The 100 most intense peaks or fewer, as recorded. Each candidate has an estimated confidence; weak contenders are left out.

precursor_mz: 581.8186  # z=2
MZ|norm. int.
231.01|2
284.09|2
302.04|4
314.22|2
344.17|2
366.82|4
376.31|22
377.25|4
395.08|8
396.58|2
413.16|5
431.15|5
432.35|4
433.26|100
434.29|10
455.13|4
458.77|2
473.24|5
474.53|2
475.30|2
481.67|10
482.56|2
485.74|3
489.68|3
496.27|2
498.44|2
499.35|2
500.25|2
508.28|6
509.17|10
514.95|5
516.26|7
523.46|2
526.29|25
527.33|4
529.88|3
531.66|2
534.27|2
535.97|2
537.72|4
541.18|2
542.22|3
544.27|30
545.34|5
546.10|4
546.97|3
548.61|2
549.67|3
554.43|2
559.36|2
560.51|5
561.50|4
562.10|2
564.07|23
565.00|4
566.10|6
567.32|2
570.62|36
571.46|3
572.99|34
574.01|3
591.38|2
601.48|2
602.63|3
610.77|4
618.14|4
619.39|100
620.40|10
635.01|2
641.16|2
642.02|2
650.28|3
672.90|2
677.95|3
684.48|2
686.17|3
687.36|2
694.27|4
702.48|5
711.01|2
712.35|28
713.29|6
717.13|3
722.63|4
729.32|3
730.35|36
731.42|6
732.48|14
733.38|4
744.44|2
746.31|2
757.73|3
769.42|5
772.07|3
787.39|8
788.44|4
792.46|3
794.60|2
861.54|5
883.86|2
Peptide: EATELWGK[TMT6plex]
Assignment confidence: 99%
Mods: a TMT 6/10/11-plex tag on K8; Calculated monoisotopic mass: 1161.6233 Da; Precursor mass error: -0.5 ppm; Backbone bonds with an ion: 6 of 7; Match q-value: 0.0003; Organism: Homo sapiens; Precursor neutral mass: 1161.623 Da; Order taken from the database: E1-A2
Interpreted peaks: 376.31 = y1+, 433.26 = y2+, 619.39 = y3+, 732.48 = y4+, 861.54 = y5+, 481.67 = y6++, 431.15 = b4+, 544.27 = b5+, 730.35 = b6+, 787.39 = b7+, 284.09 = b3-H2O+, 413.16 = b4-H2O+, 526.29 = b5-H2O+, 712.35 = b6-H2O+, 769.42 = b7-H2O+, 572.99 = parent-H2O++, 377.25 = y1+ M+1, 434.29 = y2+ M+1, 527.33 = b5-H2O+ M+1, 545.34 = b5+ M+1, 620.40 = y3+ M+1, 713.29 = b6-H2O+ M+1, 731.42 = b6+ M+1, 733.38 = y4+ M+1, 788.44 = b7+ M+1

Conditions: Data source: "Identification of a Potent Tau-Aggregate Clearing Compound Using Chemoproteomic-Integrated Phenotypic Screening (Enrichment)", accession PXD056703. The biological source of the sample is Homo sapiens. Sample details: strain: SH-SY5Y; material: cell lysate; extract: streptavidin enrichment of probe-labelled proteins. The digesting enzyme was trypsin. Instrument used: Orbitrap Fusion Lumos. Fragmentation used: CID. Fragments were measured at unit resolution, so match them within 0.5 m/z.